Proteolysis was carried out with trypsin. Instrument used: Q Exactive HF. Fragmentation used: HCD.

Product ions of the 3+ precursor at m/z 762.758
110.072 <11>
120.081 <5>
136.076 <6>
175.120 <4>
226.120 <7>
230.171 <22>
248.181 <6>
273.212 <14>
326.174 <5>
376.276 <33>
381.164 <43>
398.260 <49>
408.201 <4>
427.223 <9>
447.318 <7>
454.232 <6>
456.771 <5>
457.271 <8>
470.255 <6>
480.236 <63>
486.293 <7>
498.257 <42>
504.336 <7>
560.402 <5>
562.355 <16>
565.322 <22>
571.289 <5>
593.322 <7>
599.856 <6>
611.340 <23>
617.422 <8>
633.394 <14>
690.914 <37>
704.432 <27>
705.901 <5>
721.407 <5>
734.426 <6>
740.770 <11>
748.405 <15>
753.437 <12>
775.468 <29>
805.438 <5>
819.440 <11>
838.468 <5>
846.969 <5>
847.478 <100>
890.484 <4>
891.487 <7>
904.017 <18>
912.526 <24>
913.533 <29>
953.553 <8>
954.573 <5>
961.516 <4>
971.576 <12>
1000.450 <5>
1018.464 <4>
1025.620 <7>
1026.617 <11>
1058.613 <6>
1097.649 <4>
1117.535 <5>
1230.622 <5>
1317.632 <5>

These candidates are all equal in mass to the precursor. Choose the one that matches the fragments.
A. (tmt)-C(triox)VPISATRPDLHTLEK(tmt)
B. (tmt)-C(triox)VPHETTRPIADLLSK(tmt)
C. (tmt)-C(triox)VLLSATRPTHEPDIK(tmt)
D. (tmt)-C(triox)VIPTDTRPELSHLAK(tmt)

D - (tmt)-C(triox)VIPTDTRPELSHLAK(tmt). b and y ions that find a matching peak: 6 for A, 5 for B, 7 for C and 11 for D.

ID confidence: probable
Fragment annotation: 110.072 imm. H, 230.171 whole tag, 376.276 y1, 381.164 b1, 427.223 int. IPTD, 447.318 y2, 480.236 b2, 560.402 y3, 565.322 a3, 571.289 int. PTDTR, 593.322 b3, 690.914 y10^2, 838.468 y13-18^2, 847.478 y13^2, 904.017 y14^2, 953.553 y15^2, 1026.617 y7